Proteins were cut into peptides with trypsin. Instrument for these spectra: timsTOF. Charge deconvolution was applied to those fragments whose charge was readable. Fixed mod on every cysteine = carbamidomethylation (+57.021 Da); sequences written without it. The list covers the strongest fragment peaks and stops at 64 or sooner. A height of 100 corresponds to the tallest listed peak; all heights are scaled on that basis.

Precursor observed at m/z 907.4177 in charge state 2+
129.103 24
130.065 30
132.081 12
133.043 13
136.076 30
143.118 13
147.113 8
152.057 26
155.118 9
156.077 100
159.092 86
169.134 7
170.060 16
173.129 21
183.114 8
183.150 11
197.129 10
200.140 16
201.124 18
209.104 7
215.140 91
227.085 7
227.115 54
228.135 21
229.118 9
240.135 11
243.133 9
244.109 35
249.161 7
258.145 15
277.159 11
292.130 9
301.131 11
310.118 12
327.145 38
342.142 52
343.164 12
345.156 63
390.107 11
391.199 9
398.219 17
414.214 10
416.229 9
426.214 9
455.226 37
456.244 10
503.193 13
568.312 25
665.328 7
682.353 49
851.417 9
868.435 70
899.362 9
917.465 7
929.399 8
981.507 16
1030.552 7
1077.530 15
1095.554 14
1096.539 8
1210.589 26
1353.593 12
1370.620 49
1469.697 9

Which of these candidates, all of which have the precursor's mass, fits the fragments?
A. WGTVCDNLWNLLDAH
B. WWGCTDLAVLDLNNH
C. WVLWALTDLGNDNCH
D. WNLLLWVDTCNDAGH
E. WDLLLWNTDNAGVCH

Option: A; peptide: WGTVCDNLWNLLDAH.

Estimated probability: 99%
Peak assignments: 133.043 imm. C(cam); 156.077 y(1); 159.092 imm. W; 173.129 internal TV-CO; 183.114 internal TV-H2O; 200.140 internal NL-CO; 201.124 internal TV; 209.104 y(2)-H2O; 227.115 y(2); 228.135 internal NL; 229.118 internal LD; 240.135 internal GTV-H2O; 244.109 b(2); 258.145 internal GTV; 301.131 internal WN; 327.145 b(3)-H2O; 342.142 y(3); 343.164 internal DNL; 345.156 b(3); 390.107 internal CDN; 414.214 internal NLW; 426.214 b(4)-H2O; 455.226 y(4); 456.244 internal NLLD; 503.193 internal CDNL; 568.312 y(5); 665.328 y(6)-NH3; 682.353 y(6); 868.435 y(7); 1095.554 y(9); 1210.589 y(10); 1353.593 y(11)-NH3; 1370.620 y(11); 1469.697 y(12)